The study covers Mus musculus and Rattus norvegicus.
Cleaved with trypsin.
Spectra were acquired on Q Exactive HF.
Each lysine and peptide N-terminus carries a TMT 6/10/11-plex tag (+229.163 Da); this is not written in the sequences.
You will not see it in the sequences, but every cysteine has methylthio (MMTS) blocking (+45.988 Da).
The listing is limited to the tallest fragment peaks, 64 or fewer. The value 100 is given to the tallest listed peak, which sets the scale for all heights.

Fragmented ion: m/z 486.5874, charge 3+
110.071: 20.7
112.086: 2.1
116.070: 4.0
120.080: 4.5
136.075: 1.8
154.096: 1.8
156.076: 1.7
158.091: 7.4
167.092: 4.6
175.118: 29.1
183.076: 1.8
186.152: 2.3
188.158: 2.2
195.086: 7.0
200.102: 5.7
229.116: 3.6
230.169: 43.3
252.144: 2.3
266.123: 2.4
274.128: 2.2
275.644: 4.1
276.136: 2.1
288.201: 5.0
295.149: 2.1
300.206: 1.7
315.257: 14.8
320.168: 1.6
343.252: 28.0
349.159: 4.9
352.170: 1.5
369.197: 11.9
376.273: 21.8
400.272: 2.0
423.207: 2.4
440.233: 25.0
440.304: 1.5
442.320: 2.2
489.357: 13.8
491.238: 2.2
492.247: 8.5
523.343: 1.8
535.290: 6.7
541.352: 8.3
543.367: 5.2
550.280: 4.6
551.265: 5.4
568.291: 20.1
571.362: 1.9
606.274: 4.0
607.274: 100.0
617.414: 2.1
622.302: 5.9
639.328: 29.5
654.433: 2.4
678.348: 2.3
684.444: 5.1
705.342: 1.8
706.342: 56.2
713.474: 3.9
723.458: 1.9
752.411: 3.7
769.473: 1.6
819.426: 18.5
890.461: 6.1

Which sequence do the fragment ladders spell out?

Given a precursor m/z of 486.5874 and a charge of 3+, the neutral mass equals 1456.740 Da.

y series, C-terminal end first, starting from the mass of water plus a proton (19.018):
y1 175.118: +156.100 = R
y3 369.197: +194.079 = a mass that would fit G + H
y4 440.233: +71.036 = A
y5 568.291: +128.058 = Q
y6 639.328: +71.037 = A
y7 752.411: +113.083 = L/I
Gap between the last y ion and the whole peptide (MH+): 705.34 = a stretch of undetermined residues

b series read N-terminus first; origin at a proton (1.007):
b1 343.252: +342.245 = L/I with the terminal +229.16
b2 492.247: +148.995 = C(+45.99)
b3 607.274: +115.027 = D
b4 706.342: +99.068 = V
b5 819.426: +113.084 = L/I
b6 890.461: +71.035 = A

These singly charged ions give only part of the sequence: LCDVLAQA[gap 194.079]R. I and L are not distinguished.

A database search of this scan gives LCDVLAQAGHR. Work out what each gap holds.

Gap 194.079 -> GH (194.080)
Its calculated mass is 1456.748 Da, and the precursor gives 1456.740.

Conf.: secure, 99%
Marked peaks: 110.071 = H immonium, 112.086 = R-17 immonium, 158.091 = y1-17, 167.092 = internal GH-28, 175.118 = y1, 195.086 = internal GH, 200.102 = internal AQ, 230.169 = tag ion, 266.123 = internal AGH, 276.136 = y5-17(2+), 295.149 = y2-17, 315.257 = a1, 320.168 = y6(2+), 343.252 = b1, 352.170 = y3-17, 369.197 = y3, 423.207 = y4-17, 440.233 = y4, 492.247 = b2, 551.265 = y5-17, 568.291 = y5, 607.274 = b3, 622.302 = y6-17, 639.328 = y6, 678.348 = a4, 706.342 = b4, 752.411 = y7, 819.426 = b5, 890.461 = b6